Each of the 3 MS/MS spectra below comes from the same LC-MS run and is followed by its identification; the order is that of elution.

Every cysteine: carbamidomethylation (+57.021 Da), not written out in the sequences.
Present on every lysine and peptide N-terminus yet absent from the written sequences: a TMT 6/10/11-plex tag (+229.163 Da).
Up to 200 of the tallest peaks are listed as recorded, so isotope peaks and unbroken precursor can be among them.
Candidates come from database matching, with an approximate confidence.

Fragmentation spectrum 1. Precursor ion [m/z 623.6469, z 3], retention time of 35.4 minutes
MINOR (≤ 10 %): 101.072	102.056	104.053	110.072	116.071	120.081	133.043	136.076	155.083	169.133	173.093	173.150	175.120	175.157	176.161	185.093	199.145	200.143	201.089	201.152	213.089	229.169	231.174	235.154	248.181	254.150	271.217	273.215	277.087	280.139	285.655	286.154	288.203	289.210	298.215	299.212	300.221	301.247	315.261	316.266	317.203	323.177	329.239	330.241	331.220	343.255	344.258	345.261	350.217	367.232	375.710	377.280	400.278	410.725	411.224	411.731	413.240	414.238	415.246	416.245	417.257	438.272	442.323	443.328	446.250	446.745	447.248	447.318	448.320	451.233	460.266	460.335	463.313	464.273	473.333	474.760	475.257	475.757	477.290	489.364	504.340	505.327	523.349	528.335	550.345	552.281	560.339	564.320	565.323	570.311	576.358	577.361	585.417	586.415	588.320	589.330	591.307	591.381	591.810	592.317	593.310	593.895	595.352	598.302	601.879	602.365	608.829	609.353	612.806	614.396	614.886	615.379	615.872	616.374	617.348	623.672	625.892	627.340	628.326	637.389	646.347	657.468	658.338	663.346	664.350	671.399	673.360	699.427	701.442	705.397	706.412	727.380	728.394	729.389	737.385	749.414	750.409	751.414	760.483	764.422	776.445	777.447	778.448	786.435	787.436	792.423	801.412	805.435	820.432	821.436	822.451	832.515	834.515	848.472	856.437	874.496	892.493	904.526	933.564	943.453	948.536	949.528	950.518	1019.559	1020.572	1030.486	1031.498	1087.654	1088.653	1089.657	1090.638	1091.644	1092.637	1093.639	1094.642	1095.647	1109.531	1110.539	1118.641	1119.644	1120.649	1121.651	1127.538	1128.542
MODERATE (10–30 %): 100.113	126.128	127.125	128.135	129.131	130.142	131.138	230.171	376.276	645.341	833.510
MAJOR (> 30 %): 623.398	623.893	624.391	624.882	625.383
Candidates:
- TEQGPPSSEYIFER, probability 0.90
Interpreted peaks: 101.07 immonium Q, 102.06 immonium E, 120.08 immonium F, 126.13 reporter, 127.13 reporter, 128.14 reporter, 129.13 reporter, 130.14 reporter, 131.14 reporter, 136.08 immonium Y, 175.12 y1, 230.17 whole tag, 231.17 whole tag iso1, 286.15 y2-H2O, 331.22 b1, 451.23 y3, 460.27 b2, 564.32 y4, 570.31 b3-H2O, 588.32 b3, 612.81 y10++, 617.35 a4, 627.34 b4-H2O, 645.34 b4, 646.35 b4 iso1, 727.38 y5, 943.45 y7, 1030.49 y8, 1031.50 y8 iso1, 1109.53 y9-H2O, 1110.54 y9-H2O iso1, 1127.54 y9, 1128.54 y9 iso1

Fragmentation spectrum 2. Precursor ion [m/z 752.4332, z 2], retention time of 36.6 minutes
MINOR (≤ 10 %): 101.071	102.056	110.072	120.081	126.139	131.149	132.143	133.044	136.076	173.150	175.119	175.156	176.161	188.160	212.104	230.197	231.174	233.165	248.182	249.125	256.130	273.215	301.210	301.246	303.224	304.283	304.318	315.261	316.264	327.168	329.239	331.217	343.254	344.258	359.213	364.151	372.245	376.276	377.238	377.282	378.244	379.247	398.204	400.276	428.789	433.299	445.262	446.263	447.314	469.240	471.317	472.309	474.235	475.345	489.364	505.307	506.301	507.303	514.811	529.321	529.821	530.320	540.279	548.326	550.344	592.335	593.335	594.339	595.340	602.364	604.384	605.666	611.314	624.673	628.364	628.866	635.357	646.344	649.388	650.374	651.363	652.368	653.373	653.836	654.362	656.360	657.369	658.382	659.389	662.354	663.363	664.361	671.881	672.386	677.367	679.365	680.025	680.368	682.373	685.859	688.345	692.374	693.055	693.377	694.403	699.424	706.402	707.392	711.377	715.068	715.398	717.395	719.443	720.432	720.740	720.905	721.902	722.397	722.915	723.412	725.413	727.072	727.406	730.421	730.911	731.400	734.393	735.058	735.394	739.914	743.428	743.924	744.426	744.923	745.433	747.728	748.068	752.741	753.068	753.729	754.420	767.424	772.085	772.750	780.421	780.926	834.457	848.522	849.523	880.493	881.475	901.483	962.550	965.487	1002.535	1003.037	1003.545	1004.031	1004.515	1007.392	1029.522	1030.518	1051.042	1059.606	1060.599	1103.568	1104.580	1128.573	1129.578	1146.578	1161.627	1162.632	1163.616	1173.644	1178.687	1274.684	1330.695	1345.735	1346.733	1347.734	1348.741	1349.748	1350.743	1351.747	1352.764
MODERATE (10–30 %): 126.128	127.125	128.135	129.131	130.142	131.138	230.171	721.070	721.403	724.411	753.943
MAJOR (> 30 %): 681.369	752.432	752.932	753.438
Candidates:
- TNPNPFEVK, probability 0.90
Interpreted peaks: 102.06 immonium E, 120.08 immonium F, 126.13 reporter, 127.13 reporter, 128.14 reporter, 129.13 reporter, 130.14 reporter, 131.14 reporter, 131.15 reporter, 132.14 reporter iso1, 230.17 whole tag, 231.17 whole tag iso1, 303.22 a1, 331.22 b1, 376.28 y1, 377.28 y1 iso1, 445.26 b2, 446.26 b2 iso1, 475.35 y2, 604.38 y3, 628.36 a4, 656.36 b4, 657.37 b4 iso1, 743.43 precursor-H2O++, 743.92 precursor-NH3++, 744.43 precursor-NH3++ iso1, 744.92 precursor-NH3++ iso2, 752.43 precursor++, 752.93 precursor++ iso1, 753.44 precursor++ iso2, 753.94 precursor++ iso3, 962.55 y6, 1029.52 b7, 1030.52 b7 iso1, 1059.61 y7, 1173.64 y8

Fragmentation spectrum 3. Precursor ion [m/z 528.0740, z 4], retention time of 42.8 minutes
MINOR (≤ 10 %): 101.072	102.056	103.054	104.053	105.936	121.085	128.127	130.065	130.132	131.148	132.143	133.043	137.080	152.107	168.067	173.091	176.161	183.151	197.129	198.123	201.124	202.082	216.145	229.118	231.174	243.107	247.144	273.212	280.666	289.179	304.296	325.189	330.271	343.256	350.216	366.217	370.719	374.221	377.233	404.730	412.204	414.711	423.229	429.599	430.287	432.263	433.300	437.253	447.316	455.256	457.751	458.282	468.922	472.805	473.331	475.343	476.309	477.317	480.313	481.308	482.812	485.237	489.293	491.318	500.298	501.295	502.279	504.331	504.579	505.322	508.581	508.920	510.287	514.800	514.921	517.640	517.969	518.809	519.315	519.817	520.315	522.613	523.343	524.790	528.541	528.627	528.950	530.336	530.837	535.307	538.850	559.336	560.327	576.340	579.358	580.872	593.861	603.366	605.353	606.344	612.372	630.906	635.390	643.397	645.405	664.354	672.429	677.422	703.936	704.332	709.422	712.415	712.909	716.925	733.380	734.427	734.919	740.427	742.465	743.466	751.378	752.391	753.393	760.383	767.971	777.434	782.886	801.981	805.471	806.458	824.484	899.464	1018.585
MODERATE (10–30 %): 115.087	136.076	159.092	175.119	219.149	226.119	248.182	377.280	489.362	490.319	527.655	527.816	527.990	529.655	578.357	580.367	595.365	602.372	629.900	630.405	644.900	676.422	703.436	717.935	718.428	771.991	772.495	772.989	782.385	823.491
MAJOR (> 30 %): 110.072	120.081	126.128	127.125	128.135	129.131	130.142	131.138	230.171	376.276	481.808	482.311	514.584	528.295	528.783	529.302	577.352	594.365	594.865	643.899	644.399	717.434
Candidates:
- FVEKPQVFVSNK, probability 0.99
Interpreted peaks: 101.07 immonium Q, 102.06 immonium E, 120.08 immonium F, 121.09 immonium F iso1, 126.13 reporter, 127.13 reporter, 128.13 reporter, 128.14 reporter, 129.13 reporter, 130.13 reporter, 130.14 reporter, 131.14 reporter, 131.15 reporter, 132.14 reporter iso1, 198.12 int. PQ-CO, 201.12 int. VE-CO, 202.08 int. SN, 219.15 int. VF-CO, 226.12 int. PQ, 229.12 int. VE, 230.17 whole tag, 231.17 whole tag iso1, 247.14 int. VF, 280.67 y3-NH3++, 289.18 y3++, 325.19 int. PQV, 376.28 y1, 377.28 y1 iso1, 472.81 b4-H2O++, 476.31 b2, 477.32 b2 iso1, 481.81 b4++, 482.31 b4++ iso1, 482.81 b4++ iso2, 490.32 y2, 530.34 b5++, 530.84 b5++ iso1, 559.34 y3-H2O, 560.33 y3-NH3, 577.35 y3, 578.36 y3 iso1, 579.36 y3 iso2, 594.37 b6++, 594.87 b6++ iso1, 595.37 b6++ iso2, 605.35 b3, 635.39 b7-NH3++, 643.90 b7++, 644.40 b7++ iso1, 644.90 b7++ iso2, 645.41 b7++ iso3, 676.42 y4, 677.42 y4 iso1, 717.43 b8++, 717.94 b8++ iso1, 805.47 y5-H2O, 806.46 y5-NH3, 823.49 y5

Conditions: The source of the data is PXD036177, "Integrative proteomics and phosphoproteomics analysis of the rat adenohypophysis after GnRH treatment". Species of origin: Rattus norvegicus. Peptides were produced with trypsin as the protease. Fragment spectra were generated by HCD and measured on Q Exactive HF.